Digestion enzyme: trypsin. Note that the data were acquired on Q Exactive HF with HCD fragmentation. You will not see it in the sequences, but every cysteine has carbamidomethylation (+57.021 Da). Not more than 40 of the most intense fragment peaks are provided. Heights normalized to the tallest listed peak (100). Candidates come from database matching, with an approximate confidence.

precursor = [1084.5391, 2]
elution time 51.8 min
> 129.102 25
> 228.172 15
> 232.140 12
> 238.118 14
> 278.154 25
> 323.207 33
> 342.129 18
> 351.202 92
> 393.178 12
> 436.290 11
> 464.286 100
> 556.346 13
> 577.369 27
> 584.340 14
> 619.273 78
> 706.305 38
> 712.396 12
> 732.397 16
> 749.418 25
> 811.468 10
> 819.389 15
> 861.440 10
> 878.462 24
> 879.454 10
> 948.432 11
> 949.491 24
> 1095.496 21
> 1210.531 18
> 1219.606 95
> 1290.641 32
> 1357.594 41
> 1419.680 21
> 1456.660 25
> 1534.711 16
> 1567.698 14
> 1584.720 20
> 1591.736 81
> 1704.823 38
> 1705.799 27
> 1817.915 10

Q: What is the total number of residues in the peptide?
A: Residue count: 18.

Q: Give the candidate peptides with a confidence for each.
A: VKENIQVFDFELSPEDMK
Est. probability: 0.99

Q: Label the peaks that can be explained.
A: y_5 619.273, y_11 1357.594, y_6 706.305, y_1-H2O 129.102, y_2 278.154, y_12 1456.660, y_9 1095.496, y_13 1584.720, int PED 342.129, y_10 1210.531, y_7 819.389, b_2 228.172, b_5 584.340, y_13-NH3 1567.698, a_5 556.346, b_6 712.396, y_3 393.178, y_8 948.432, b_7 811.468

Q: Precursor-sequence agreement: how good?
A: A theoretical m/z of 1084.5326 puts the error at +6.0 ppm.

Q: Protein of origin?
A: NADP-dependent oxidoreductase domain-containing protein (LOC538060, A0ABI0NIP5), residues 277 to 294.

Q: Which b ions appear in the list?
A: b2, b5, b6 and b7.